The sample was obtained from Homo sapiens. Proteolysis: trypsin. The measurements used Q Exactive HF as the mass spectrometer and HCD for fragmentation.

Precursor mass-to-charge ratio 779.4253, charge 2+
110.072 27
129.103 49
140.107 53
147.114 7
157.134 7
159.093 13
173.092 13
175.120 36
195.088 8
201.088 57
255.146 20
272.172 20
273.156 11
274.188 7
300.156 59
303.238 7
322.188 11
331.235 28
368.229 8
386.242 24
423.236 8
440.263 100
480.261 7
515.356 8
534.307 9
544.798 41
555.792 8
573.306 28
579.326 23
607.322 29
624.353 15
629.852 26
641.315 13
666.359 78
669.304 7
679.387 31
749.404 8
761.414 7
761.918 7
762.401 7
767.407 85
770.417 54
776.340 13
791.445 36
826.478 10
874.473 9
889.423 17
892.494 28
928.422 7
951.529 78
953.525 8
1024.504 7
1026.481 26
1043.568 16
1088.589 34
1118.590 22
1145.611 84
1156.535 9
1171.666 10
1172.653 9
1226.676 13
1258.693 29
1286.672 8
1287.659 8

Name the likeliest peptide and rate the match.
  AEVLGHK[Propionyl]TPEPAPR | good, 90%

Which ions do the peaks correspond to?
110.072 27 H immonium
129.103 49 ?
140.107 53 ?
147.114 7 ?
157.134 7 ?
159.093 13 ?
173.092 13 a2
175.120 36 y1
195.088 8 int(GH)
201.088 57 b2
255.146 20 y2-NH3
272.172 20 y2
273.156 11 ?
274.188 7 ?
300.156 59 b3
303.238 7 ?
322.188 11 int(HK[Propionyl])
331.235 28 ?
368.229 8 ?
386.242 24 ?
423.236 8 y4-NH3
440.263 100 y4
480.261 7 int(GHK[Propionyl]T)
515.356 8 ?
534.307 9 ?
544.798 41 y9²⁺
555.792 8 ?
573.306 28 y10²⁺
579.326 23 a6
607.322 29 b6
624.353 15 ?
629.852 26 y11²⁺
641.315 13 ?
666.359 78 y6
669.304 7 ?
679.387 31 y12²⁺
749.404 8 y7-H2O
761.414 7 ?
761.918 7 ?
762.401 7 ?
767.407 85 y7
770.417 54 precursor-H2O²⁺
776.340 13 ?
791.445 36 b7
826.478 10 ?
874.473 9 ?
889.423 17 ?
892.494 28 b8
928.422 7 ?
951.529 78 y8
953.525 8 ?
1024.504 7 ?
1026.481 26 ?
1043.568 16 ?
1088.589 34 y9
1118.590 22 b10
1145.611 84 y10
1156.535 9 ?
1171.666 10 ?
1172.653 9 ?
1226.676 13 ?
1258.693 29 y11
1286.672 8 b12
1287.659 8 ?

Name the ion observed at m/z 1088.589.
The ion y9 accounts for m/z 1088.589: the last 9 residues (HKTPEPAPR), charge 1+.

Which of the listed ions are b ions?
b2, b3, b6, b7, b8, b10 and b12.

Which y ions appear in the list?
y1, y2, y4, y6, y7, y8, y9, y10, y11 and y12.

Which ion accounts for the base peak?
It is y4 at m/z 440.263: the last 4 residues (PAPR), charge 1+.